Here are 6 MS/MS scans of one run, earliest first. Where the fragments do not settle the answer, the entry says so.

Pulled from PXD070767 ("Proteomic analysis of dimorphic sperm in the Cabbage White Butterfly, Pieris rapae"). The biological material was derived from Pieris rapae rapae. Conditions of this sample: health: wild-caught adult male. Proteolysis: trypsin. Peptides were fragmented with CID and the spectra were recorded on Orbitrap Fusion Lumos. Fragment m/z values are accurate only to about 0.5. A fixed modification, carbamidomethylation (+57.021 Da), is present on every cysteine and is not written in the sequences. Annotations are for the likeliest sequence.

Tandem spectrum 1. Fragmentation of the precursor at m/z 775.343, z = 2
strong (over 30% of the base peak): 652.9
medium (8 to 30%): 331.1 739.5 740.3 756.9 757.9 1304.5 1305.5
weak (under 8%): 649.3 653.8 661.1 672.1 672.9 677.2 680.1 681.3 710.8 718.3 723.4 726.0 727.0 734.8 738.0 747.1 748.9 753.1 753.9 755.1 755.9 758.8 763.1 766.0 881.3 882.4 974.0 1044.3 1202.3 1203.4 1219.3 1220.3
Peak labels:
- y3+, 331.1
- y10++, 652.9
- y11++, 718.3
- y7+, 881.3
- y7+ 13C, 882.4
- y8+, 1044.3
- b9+, 1219.3
- b9+ 13C, 1220.3
- y10+, 1304.5
- y10+ 13C, 1305.5
Assignment: NMPYYCYQVPSK (confidence 0.85)
Share of listed intensity explained: 54%; Protein: BPTI/Kunitz inhibitor domain-containing protein (PMACD_LOCUS11749, A0A821VI85)

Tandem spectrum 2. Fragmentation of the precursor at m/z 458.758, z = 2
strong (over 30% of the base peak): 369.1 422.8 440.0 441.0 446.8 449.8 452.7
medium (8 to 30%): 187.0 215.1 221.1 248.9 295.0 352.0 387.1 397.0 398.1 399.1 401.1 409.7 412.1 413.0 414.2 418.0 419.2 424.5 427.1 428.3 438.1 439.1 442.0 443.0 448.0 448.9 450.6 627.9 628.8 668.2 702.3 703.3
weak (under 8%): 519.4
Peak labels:
- a2+, 187.0
- b2+, 215.1
- y6++, 352.0
- b4-H2O+, 369.1
- b4+, 387.1
- prec-H2O++, 449.8
- y6+, 702.3
- y6+ 13C, 703.3
Assignment: DVATEILR (confidence 0.25)

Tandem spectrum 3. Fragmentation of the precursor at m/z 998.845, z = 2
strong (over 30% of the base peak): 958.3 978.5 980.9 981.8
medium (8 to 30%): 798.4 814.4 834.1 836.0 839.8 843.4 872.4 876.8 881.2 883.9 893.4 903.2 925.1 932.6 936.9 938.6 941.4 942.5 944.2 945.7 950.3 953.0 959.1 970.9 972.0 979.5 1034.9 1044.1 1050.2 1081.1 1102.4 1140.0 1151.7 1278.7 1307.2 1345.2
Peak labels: none
Assignment: not identified

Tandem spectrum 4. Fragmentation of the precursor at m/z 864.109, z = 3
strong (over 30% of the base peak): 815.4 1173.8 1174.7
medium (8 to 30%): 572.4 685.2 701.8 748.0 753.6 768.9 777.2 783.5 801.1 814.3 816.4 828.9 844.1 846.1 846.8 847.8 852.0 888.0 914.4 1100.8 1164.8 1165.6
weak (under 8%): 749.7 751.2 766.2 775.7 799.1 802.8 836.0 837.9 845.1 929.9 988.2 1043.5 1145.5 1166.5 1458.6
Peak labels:
- y14++, 801.1
- b15++, 802.8
- y22+++, 815.4
- b16++, 852.0
- y16-NH3++ or y16-H2O++, 914.4
- b19-H2O++, 1043.5
- y10+, 1145.5
- y21-H2O++, 1164.8
- y21++, 1173.8
Assignment: FPPGEAFEDVLKDGTVLCQLINK (confidence 0.90)
Share of listed intensity explained: 38%

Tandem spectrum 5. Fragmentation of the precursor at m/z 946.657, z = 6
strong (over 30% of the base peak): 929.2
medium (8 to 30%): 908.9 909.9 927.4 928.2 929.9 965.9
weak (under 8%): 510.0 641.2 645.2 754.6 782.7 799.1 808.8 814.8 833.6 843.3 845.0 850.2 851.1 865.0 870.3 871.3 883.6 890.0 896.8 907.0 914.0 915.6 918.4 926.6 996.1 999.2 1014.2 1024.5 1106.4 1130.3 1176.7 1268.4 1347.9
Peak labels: none
Assignment: unidentified

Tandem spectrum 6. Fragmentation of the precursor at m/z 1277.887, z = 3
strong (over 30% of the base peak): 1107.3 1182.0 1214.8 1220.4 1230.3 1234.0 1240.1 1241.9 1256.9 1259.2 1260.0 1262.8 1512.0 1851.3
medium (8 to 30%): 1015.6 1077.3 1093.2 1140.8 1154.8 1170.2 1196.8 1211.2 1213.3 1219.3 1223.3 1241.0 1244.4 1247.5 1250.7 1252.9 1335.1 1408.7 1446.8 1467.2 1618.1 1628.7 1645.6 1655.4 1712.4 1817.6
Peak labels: none
Assignment: no peptide assigned